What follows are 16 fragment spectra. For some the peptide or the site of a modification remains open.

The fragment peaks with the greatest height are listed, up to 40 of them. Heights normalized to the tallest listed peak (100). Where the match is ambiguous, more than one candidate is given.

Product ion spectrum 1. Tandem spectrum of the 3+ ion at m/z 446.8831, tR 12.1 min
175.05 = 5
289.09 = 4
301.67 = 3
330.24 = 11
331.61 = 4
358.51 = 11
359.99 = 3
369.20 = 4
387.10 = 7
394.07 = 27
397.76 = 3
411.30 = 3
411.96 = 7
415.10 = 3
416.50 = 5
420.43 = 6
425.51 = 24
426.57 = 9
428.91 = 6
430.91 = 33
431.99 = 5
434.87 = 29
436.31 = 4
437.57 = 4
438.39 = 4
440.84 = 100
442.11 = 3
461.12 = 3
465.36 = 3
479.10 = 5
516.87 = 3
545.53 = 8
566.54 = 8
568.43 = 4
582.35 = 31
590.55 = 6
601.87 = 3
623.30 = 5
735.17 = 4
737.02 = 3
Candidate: (+229.16)-GGGGGSGGGGGNYR 0.90
Share of listed intensity explained: 16% | Order not shown by the fragments: G1-S6, G9-Y13
Assignments:
m/z 175.05: y1
m/z 330.24: b7^2+
m/z 358.51: b8^2+
m/z 369.20: y8^2+
m/z 582.35: b13^2+
m/z 623.30: y6

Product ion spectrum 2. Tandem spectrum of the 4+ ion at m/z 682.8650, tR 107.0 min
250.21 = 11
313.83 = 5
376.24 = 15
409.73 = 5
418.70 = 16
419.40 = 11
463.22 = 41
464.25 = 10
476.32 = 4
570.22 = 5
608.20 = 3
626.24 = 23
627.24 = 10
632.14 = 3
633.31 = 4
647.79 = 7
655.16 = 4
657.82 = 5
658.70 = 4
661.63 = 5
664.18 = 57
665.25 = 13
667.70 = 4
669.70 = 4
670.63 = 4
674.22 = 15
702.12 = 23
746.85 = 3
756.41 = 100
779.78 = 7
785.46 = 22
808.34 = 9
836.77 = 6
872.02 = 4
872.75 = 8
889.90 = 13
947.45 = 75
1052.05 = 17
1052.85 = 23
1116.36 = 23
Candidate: (+229.16)-NDFAFILHLADQYDPLYSK(+229.16) 0.90
Share of listed intensity explained: 39% | Order not shown by the fragments: N1-Q12, P15-L16
Assignments:
m/z 313.83: y3^2+
m/z 376.24: y1
m/z 418.70: y5^2+
m/z 463.22: y2
m/z 464.25: y2 M+1
m/z 476.32: y6^2+
m/z 608.20: y3-H2O
m/z 626.24: y3
m/z 627.24: y3 M+1
m/z 808.34: b12^2+
m/z 889.90: b13^2+
m/z 947.45: b14^2+
m/z 1052.05: b16^2+

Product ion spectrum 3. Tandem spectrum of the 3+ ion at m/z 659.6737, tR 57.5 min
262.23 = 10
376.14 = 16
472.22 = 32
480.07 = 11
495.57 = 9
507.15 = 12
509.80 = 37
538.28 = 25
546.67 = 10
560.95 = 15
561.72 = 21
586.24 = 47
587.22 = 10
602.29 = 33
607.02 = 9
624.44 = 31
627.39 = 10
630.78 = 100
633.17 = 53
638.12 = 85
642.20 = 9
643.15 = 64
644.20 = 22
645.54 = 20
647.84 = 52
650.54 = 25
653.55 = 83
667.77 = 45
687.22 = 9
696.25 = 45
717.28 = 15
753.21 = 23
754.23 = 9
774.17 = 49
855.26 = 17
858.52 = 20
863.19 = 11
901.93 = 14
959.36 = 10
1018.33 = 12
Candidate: (+229.16)-LQTAPDYGQGMNPISR 0.99
Share of listed intensity explained: 63% | Order not shown by the fragments: L1-A4, P5-D6, P13-I14
Assignments:
m/z 262.23: y2
m/z 472.22: y4
m/z 480.07: y9^2+
m/z 538.28: b8^2+
m/z 561.72: y10^2+
m/z 586.24: y5
m/z 587.22: y5 M+1
m/z 602.29: b9^2+
m/z 630.78: b10^2+
m/z 643.15: b4
m/z 644.20: b4 M+1
m/z 653.55: p-H2O^3+
m/z 667.77: y12^2+
m/z 687.22: b11-H2O^2+
m/z 696.25: b11^2+
m/z 717.28: y6
m/z 753.21: b12^2+
m/z 774.17: y7
m/z 855.26: b6
m/z 858.52: b14^2+
m/z 901.93: b15^2+
m/z 959.36: y9
m/z 1018.33: b7

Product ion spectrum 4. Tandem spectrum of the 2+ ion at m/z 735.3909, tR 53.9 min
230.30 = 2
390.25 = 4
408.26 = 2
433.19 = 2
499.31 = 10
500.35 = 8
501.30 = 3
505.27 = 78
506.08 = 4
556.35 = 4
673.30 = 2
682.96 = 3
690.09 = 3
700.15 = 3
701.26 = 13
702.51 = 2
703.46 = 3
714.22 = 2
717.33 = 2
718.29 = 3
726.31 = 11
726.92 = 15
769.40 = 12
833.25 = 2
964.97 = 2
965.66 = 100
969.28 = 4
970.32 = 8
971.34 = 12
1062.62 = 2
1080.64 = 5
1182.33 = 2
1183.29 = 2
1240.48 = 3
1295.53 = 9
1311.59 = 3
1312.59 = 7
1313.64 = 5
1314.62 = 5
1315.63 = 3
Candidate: (+229.16)-C(+57.02)DPVPAANGAIR 0.90
Share of listed intensity explained: 66% | Order not shown by the fragments: P3-V4, P5-I11
Assignments:
m/z 390.25: b1
m/z 505.27: b2
m/z 506.08: b2 M+1
m/z 673.30: a4
m/z 701.26: b4
m/z 726.31: p-H2O^2+
m/z 769.40: y8
m/z 965.66: y10
m/z 1062.62: y11-H2O
m/z 1080.64: y11
m/z 1295.53: b11

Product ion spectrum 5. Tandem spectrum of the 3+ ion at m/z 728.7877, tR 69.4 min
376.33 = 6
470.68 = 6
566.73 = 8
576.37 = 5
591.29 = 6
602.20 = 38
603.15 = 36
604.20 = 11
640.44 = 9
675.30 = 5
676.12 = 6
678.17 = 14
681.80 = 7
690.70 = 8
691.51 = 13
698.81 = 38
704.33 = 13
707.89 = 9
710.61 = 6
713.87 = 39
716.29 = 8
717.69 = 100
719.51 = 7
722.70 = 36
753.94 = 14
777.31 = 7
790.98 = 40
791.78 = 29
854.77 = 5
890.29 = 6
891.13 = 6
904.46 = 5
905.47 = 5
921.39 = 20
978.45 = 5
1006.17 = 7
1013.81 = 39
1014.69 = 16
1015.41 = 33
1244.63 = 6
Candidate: (+229.16)-LNILTRPSGILVSNTK(+229.16) 0.99
Share of listed intensity explained: 18% | Order not shown by the fragments: N2-R6, P7-L11, S13-N14
Assignments:
m/z 376.33: y1
m/z 678.17: y4
m/z 704.33: b11^2+
m/z 722.70: p-H2O^3+
m/z 753.94: b12^2+
m/z 777.31: y5
m/z 854.77: b14^2+
m/z 921.39: y15^2+
m/z 1244.63: y10

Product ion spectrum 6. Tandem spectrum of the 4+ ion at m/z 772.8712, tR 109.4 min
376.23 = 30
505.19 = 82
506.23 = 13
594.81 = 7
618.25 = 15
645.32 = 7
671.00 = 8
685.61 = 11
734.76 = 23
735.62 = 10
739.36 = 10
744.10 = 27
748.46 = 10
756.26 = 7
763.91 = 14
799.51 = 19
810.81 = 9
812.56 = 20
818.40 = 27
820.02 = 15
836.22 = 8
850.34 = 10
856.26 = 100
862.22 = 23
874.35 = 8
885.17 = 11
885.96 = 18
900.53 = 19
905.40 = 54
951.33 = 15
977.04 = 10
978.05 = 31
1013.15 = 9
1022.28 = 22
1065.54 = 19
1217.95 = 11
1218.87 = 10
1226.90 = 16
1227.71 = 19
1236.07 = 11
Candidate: (+229.16)-LC(+57.02)YVALDFEQEMATAASSS(+79.97)SLEK(+229.16) 0.30; or (+229.16)-LC(+57.02)YVALDFEQEMATAASS(+79.97)SSLEK(+229.16) 0.25; or (+229.16)-LC(+57.02)YVALDFEQEMATAASSSS(+79.97)LEK(+229.16) 0.25; or (+229.16)-LC(+57.02)YVALDFEQEMATAAS(+79.97)SSSLEK(+229.16) 0.05
The site of the modification is ambiguous.
Assignments (top candidate):
m/z 376.23: y1
m/z 505.19: y2
m/z 506.23: y2 M+1
m/z 594.81: y9^2+
m/z 618.25: y3
m/z 645.32: y10^2+
m/z 748.46: p-H3PO4^4+
m/z 799.51: b11^2+
m/z 810.81: y13^2+
m/z 818.40: b5-H2O
m/z 836.22: b5
m/z 900.53: b13^2+
m/z 951.33: b14^2+
m/z 1013.15: y16^2+ or b16-H2O^2+
m/z 1022.28: b16^2+
m/z 1065.54: b17^2+
m/z 1226.90: b20-H2O^2+
m/z 1236.07: b20^2+

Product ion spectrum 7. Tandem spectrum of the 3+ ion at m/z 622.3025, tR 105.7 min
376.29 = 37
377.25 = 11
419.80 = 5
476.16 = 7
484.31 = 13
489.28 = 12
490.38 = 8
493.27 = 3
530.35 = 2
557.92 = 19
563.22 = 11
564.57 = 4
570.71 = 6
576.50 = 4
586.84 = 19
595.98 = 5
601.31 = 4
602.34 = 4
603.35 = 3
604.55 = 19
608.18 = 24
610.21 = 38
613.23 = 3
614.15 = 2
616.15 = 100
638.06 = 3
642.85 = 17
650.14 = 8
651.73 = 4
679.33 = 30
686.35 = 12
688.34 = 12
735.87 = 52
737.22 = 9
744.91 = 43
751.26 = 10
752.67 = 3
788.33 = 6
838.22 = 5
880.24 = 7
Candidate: (+229.16)-GFGFVTFETSSDADR 0.99
Share of listed intensity explained: 50% | Order not shown by the fragments: G1-V5, T6-F7, D12-A13, D14-R15
Assignments:
m/z 376.29: y7^2+
m/z 476.16: y4
m/z 484.31: b7-H2O^2+
m/z 493.27: b7^2+
m/z 557.92: b8^2+
m/z 563.22: y5
m/z 564.57: y10^2+
m/z 608.18: b9^2+
m/z 616.15: p-H2O^3+
m/z 642.85: b10-H2O^2+
m/z 650.14: y6
m/z 651.73: b10^2+
m/z 686.35: b11-H2O^2+
m/z 737.22: b5
m/z 751.26: y7
m/z 788.33: b13^2+
m/z 880.24: y8

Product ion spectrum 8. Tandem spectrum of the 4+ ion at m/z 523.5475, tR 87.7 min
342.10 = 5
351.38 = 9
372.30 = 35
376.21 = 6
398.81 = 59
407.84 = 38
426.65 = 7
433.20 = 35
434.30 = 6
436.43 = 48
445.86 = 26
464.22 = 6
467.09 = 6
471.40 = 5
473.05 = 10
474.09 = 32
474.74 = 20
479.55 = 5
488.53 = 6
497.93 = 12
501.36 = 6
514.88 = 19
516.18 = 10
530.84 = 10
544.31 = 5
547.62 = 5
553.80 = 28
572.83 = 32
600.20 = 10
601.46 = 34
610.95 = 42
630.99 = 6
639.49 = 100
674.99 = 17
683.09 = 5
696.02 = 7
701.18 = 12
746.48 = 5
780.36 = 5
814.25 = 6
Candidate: (+229.16)-DGVVTIGC(+57.02)IGFPNVGK(+229.16) 0.99
Share of listed intensity explained: 57% | Order not shown by the fragments: D1-V3, P12-N13
Assignments:
m/z 351.38: b5^2+
m/z 372.30: y5^2+
m/z 376.21: y1
m/z 433.20: y2
m/z 434.30: y2 M+1
m/z 445.86: y6^2+
m/z 473.05: a3
m/z 501.36: b3
m/z 516.18: b8^2+
m/z 530.84: y8^2+
m/z 572.83: b9^2+
m/z 600.20: b4
m/z 601.46: b10^2+
m/z 610.95: y9^2+
m/z 639.49: y10^2+
m/z 674.99: b11^2+
m/z 696.02: y11^2+
m/z 701.18: b5
m/z 746.48: y12^2+
m/z 780.36: b13^2+
m/z 814.25: b6

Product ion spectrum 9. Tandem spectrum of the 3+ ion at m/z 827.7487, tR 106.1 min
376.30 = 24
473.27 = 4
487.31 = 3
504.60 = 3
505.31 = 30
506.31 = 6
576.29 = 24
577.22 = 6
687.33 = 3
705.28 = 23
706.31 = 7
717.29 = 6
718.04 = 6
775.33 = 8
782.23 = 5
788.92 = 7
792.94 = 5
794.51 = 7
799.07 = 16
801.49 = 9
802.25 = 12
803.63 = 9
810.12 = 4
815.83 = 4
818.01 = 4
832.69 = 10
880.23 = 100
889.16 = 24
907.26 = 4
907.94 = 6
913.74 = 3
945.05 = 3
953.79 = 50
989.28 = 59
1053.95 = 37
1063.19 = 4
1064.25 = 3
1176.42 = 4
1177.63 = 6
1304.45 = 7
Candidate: (+229.16)-SVEEEMELQEETLEAEK(+229.16) 0.99
Share of listed intensity explained: 81% | Order not shown by the fragments: S1-E5, M6-L8, E11-T12
Assignments:
m/z 376.30: y1
m/z 487.31: y2-H2O
m/z 505.31: y2
m/z 506.31: y2 M+1
m/z 576.29: y3
m/z 577.22: y3 M+1
m/z 687.33: y4-H2O
m/z 705.28: y4
m/z 706.31: y4 M+1
m/z 717.29: b10^2+
m/z 801.49: y5-NH3
m/z 803.63: b5
m/z 832.69: b12^2+
m/z 880.23: b13-H2O^2+
m/z 889.16: b13^2+
m/z 953.79: b14^2+
m/z 989.28: b15^2+
m/z 1053.95: b16^2+
m/z 1176.42: b8
m/z 1177.63: y8
m/z 1304.45: b9

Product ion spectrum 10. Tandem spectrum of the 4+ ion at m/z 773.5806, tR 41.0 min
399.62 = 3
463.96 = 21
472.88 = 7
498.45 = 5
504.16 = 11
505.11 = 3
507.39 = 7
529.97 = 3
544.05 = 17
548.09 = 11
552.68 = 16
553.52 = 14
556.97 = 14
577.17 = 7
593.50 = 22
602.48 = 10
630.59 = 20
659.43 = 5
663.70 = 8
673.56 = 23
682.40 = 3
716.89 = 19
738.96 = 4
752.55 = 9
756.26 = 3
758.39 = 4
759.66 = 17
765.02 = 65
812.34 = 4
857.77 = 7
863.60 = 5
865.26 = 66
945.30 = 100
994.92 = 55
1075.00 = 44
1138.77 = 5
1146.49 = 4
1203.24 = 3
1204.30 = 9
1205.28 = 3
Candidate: (+229.16)-C(+57.02)NPGTGQC(+57.02)VC(+57.02)PTGWVGEQC(+57.02)QHC(+57.02)GGR 0.90
Share of listed intensity explained: 52% | Order not shown by the fragments: C1-N2, P3-G4, T5-G6, P11-R25
Assignments:
m/z 504.16: b2
m/z 505.11: b2 M+1
m/z 552.68: b8^2+
m/z 577.17: y15^3+
m/z 602.48: b9^2+
m/z 630.59: y16^3+
m/z 716.89: y18^3+
m/z 759.66: y19^3+ or b5
m/z 812.34: y21^3+
m/z 863.60: y23^3+
m/z 865.26: y15^2+
m/z 945.30: y16^2+
m/z 994.92: y17^2+
m/z 1138.77: y19^2+

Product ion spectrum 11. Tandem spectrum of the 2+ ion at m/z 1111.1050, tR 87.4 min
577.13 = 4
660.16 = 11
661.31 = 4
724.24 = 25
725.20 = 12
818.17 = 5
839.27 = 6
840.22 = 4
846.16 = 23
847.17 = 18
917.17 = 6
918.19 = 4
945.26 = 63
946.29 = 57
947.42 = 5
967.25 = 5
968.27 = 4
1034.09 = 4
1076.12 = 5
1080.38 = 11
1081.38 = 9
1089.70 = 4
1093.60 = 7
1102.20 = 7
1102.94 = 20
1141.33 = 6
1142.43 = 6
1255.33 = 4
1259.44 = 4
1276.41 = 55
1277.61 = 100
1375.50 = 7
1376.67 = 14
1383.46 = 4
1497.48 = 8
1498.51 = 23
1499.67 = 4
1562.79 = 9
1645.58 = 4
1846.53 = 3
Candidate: (+229.16)-SGTGQWVPVLQDFSNK(+229.16) 0.99
Share of listed intensity explained: 50% | Order not shown by the fragments: S1-Q5, P8-V9, S14-K16
Assignments:
m/z 577.13: y3
m/z 660.16: b5
m/z 661.31: b5 M+1
m/z 724.24: y4
m/z 725.20: y4 M+1
m/z 818.17: a6
m/z 839.27: y5
m/z 840.22: y5 M+1
m/z 846.16: b6
m/z 917.17: a7
m/z 945.26: b7
m/z 967.25: y6
m/z 1080.38: y7
m/z 1081.38: y7 M+1
m/z 1102.94: p-NH3^2+
m/z 1141.33: b9
m/z 1259.44: y9-NH3
m/z 1276.41: y9
m/z 1375.50: y10
m/z 1497.48: b12

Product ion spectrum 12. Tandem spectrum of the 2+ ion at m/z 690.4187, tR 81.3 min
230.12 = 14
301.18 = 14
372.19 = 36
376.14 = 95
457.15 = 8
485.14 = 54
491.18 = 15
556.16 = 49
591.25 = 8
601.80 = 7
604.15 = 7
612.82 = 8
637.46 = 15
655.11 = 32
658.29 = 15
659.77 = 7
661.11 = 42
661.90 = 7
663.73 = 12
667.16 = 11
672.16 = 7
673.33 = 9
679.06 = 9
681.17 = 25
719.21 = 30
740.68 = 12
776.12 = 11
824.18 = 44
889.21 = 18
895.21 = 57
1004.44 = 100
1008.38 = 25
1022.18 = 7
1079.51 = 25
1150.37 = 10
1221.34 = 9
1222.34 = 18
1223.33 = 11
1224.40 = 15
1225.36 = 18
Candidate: (+229.16)-AAIAYGLDK(+229.16) 0.50; or (+229.16)-AALAYGLDK(+229.16) 0.50
The sequence fits with Ile and with Leu.
Assignments (top candidate):
m/z 301.18: b1
m/z 372.19: b2
m/z 376.14: y1
m/z 457.15: a3
m/z 485.14: b3
m/z 491.18: y2
m/z 556.16: b4
m/z 604.15: y3
m/z 661.11: y4
m/z 681.17: p-H2O^2+
m/z 719.21: b5
m/z 776.12: b6
m/z 824.18: y5
m/z 889.21: b7
m/z 895.21: y6
m/z 1004.44: b8
m/z 1008.38: y7
m/z 1079.51: y8

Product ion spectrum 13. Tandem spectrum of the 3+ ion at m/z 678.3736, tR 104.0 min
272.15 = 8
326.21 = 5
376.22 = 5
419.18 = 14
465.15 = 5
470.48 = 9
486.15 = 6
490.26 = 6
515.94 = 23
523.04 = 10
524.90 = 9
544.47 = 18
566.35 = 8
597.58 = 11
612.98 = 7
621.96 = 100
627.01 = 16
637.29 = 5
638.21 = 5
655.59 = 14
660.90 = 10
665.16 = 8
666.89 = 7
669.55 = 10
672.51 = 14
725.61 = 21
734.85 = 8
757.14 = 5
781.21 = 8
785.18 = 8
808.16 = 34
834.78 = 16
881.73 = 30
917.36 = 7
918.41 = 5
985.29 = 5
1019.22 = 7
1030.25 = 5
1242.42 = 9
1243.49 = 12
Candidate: (+229.16)-LLVGATYTGFGSAFFPR 0.90
Share of listed intensity explained: 42% | Order not shown by the fragments: L1-T8, G9-F10, P16-R17
Assignments:
m/z 272.15: y2
m/z 419.18: y3
m/z 515.94: b8-H2O^2+
m/z 524.90: b8^2+
m/z 566.35: y4
m/z 627.01: b10^2+
m/z 637.29: y5
m/z 655.59: b11^2+
m/z 666.89: y12-H2O^2+
m/z 672.51: p-H2O^3+
m/z 725.61: b13-H2O^2+
m/z 781.21: y7
m/z 808.16: b14^2+
m/z 881.73: b15^2+
m/z 985.29: y9

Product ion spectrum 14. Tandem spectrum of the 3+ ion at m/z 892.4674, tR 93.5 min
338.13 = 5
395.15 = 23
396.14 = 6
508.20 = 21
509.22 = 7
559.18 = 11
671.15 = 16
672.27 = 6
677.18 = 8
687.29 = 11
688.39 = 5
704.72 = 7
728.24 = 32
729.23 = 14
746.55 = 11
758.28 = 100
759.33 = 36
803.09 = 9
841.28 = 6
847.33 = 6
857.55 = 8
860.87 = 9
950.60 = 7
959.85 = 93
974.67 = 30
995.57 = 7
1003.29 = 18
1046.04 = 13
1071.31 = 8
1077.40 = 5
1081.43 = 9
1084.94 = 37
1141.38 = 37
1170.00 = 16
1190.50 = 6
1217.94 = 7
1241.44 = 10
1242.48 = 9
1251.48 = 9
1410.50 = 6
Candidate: (+229.16)-DLTQAPPPSGLQGLDDIGYIGYR 0.99
Share of listed intensity explained: 88% | Order not shown by the fragments: D1-T3, P6-Q12
Assignments:
m/z 338.13: y2
m/z 395.15: y3
m/z 396.14: y3 M+1
m/z 508.20: y4
m/z 509.22: y4 M+1
m/z 559.18: b3
m/z 671.15: y5
m/z 672.27: y5 M+1
m/z 687.29: b4
m/z 688.39: b4 M+1
m/z 728.24: y6
m/z 729.23: y6 M+1
m/z 746.55: b13^2+
m/z 758.28: b5
m/z 759.33: b5 M+1
m/z 803.09: b14^2+
m/z 841.28: y7
m/z 860.87: b15^2+
m/z 950.60: y18-H2O^2+
m/z 959.85: y18^2+
m/z 974.67: b17^2+
m/z 1003.29: b18^2+
m/z 1071.31: y9
m/z 1084.94: b19^2+
m/z 1141.38: b20^2+
m/z 1170.00: b21^2+
m/z 1241.44: y11
m/z 1242.48: y11 M+1
m/z 1251.48: b22^2+

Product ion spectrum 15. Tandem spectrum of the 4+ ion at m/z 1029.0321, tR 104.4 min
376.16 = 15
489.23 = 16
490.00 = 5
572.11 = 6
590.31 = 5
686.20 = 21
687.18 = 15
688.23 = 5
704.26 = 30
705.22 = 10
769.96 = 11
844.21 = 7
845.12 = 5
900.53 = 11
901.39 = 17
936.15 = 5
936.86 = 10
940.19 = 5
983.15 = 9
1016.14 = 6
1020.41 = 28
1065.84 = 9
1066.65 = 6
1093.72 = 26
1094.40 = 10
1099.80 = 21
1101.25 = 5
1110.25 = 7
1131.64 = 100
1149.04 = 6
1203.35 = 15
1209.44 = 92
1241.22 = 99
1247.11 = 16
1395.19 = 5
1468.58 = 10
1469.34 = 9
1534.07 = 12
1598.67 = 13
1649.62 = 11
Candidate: (+229.16)-LLQDSLGGNSQTIMIAC(+57.02)VSPSDRDFMETLNTLK(+229.16) 0.90
Share of listed intensity explained: 26% | Order not shown by the fragments: L1-A16, C17-V18, S19-D24, E27-L29
Assignments:
m/z 376.16: y1
m/z 489.23: y2
m/z 572.11: y3-H2O
m/z 590.31: y3
m/z 686.20: y4-H2O
m/z 704.26: y4
m/z 705.22: y4 M+1
m/z 901.39: y6-NH3 or b15^2+
m/z 936.86: b16^2+
m/z 1065.84: b18^2+
m/z 1149.04: b20-H2O^2+
m/z 1395.19: b24^2+
m/z 1468.58: b25^2+
m/z 1534.07: b26^2+
m/z 1598.67: b27^2+ or y27-H2O^2+

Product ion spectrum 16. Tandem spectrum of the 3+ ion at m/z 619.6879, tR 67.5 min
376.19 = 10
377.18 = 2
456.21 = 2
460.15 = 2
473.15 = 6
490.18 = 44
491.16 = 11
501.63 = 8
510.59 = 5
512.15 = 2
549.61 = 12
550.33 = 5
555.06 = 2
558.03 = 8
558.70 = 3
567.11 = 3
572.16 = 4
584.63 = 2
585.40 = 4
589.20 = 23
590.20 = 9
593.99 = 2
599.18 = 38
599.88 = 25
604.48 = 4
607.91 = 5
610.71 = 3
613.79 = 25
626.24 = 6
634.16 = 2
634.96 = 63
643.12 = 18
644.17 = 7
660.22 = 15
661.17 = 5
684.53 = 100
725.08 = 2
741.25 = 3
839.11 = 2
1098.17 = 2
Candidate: (+229.16)-ENAVPATEGVAVNK(+229.16) 0.99
Share of listed intensity explained: 80% | Order not shown by the fragments: E1-V4, P5-G9
Assignments:
m/z 376.19: y1
m/z 377.18: y1 M+1
m/z 490.18: y2
m/z 491.16: y2 M+1
m/z 512.15: b8-H2O^2+
m/z 549.61: b9^2+
m/z 572.16: y3-NH3
m/z 589.20: y3
m/z 590.20: y3 M+1
m/z 599.18: b10^2+
m/z 607.91: y10^2+
m/z 613.79: p-H2O^3+
m/z 634.96: b11^2+
m/z 643.12: b4
m/z 644.17: b4 M+1
m/z 660.22: y4
m/z 661.17: y4 M+1
m/z 684.53: b12^2+

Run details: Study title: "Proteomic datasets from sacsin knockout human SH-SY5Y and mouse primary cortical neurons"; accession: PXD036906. Derived from Mus musculus. Enzyme used for proteolysis: trypsin. Fragmentation was carried out by CID. The fragment scans are low resolution (about ±0.5 m/z).